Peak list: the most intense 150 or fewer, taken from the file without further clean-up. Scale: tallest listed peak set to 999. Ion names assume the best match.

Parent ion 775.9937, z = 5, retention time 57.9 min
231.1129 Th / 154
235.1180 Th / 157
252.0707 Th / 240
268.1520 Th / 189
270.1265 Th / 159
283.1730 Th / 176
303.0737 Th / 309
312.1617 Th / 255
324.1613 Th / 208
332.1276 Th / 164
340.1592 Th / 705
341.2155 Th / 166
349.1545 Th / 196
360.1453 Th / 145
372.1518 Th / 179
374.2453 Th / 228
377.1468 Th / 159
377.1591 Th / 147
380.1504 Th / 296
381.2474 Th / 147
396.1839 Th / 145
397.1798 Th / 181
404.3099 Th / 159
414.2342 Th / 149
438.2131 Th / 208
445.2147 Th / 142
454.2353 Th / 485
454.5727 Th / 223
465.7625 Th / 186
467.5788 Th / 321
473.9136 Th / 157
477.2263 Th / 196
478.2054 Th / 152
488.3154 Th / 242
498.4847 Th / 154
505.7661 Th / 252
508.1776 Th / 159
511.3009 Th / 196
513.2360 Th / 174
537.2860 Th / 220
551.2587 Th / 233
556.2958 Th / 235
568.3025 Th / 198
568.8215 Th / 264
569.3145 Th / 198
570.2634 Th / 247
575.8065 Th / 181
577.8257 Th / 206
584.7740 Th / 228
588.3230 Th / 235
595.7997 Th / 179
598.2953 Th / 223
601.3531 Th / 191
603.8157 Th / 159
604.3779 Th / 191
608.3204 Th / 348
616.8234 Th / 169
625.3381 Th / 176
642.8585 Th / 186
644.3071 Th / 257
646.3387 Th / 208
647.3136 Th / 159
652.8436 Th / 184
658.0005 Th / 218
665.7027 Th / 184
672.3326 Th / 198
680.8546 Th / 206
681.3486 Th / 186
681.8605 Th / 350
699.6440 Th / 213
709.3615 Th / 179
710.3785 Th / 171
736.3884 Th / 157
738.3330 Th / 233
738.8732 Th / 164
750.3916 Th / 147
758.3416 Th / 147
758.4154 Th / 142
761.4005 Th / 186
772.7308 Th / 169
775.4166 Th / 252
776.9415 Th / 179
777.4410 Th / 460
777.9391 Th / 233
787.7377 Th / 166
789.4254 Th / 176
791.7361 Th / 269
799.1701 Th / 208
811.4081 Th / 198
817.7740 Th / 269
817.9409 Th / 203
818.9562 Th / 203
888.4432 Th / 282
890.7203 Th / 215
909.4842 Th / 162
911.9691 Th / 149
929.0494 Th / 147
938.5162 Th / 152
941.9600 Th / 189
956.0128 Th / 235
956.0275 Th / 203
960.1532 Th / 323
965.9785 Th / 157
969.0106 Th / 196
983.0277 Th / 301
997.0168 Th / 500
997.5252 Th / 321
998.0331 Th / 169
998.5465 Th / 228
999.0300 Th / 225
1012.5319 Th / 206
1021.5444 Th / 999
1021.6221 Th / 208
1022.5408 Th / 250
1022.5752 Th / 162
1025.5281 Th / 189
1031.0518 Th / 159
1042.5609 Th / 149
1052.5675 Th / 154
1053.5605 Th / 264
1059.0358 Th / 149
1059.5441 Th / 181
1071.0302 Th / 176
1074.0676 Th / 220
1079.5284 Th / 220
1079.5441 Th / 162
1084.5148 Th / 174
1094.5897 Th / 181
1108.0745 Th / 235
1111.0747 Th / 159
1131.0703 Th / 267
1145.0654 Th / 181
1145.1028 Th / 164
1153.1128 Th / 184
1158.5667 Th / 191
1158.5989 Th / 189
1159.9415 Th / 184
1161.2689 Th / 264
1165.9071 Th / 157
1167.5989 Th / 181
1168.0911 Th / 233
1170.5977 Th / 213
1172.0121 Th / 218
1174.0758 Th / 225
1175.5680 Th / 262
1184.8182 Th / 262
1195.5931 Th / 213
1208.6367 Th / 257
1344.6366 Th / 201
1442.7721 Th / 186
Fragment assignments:
| m/z | ion |
|---|---|
| 374.2453 | y3 +LNK |
| 511.3009 | y4 +H |
| 625.3381 | y5 +N |
| 811.4081 | y7 +DA |
| 1021.5444 | y9 +PI |
| 603.8157 | y11²⁺ +GQ |
| 680.8546 | y13²⁺ +PG |
| 454.2353 | y13³⁺ |
| 709.3615 | y14²⁺ +G |
| 888.4432 | y18²⁺ |
| 1053.5605 | y31³⁺ |
| 377.1468 | b3 +(cam)-GDF |
| 965.9785 | b17²⁺ |
| 1079.5284 | b20²⁺ +GIG |
| 1145.0654 | b21²⁺ +M |
| 608.3204 | y5-NH3 |
| 672.3326 | y13-NH3²⁺ |
| 1195.5931 | y25-NH3²⁺ |
| 1071.0302 | b20-NH3²⁺ |
| 349.1545 | a3 |
| 340.1592 | int PGGQ |
| 454.5727 | y13³⁺ iso1 |
| 1022.5408 | y9 iso1 |
Best match: (cam)-GDFFPPERPQQLPHGLGGIGMGLGPGGQPIDANHLNK
Certainty: 0.25
Could also be: GDFFPPERPQQLPH(cam)GLGGIGMGLGPGGQPIDANHLNK (confidence 0.05)
Same sequence; the site is what is uncertain.

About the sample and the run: The specimen is from Homo sapiens. Sample details: strain: FreeStyle 293-F; material: cells; treatment: biotinylated GCGR antagonist; dose: 1 µM; time: 10 min. Proteolytic enzyme: trypsin.